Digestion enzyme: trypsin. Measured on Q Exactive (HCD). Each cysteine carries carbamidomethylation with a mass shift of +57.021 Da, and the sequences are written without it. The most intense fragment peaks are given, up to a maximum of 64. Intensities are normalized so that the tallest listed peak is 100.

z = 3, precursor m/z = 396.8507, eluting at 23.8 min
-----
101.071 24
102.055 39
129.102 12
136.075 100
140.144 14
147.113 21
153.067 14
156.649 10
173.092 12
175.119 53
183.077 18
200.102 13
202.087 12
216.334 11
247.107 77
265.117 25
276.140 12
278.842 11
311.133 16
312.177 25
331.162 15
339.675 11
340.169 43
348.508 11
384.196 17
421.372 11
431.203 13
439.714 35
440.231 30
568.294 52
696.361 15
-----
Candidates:
1. EYEAQQQHR | 99%
Theoretical neutral mass: 1187.5319 Da; Bond coverage: 6 of 8; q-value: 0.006
What each peak is: 136.075 [Y immonium]; 175.119 [y1]; 568.294 [y4]; 340.169 [y5-NH3 2+]; 102.055 [a1]; 439.714 [y7-H2O 2+]; 440.231 [y3]; 312.177 [y2]; 265.117 [a2]; 101.071 [Q immonium]; 384.196 [y6 2+]; 696.361 [y5]; 200.102 [internal AQ]; 276.140 [y4-NH3 2+]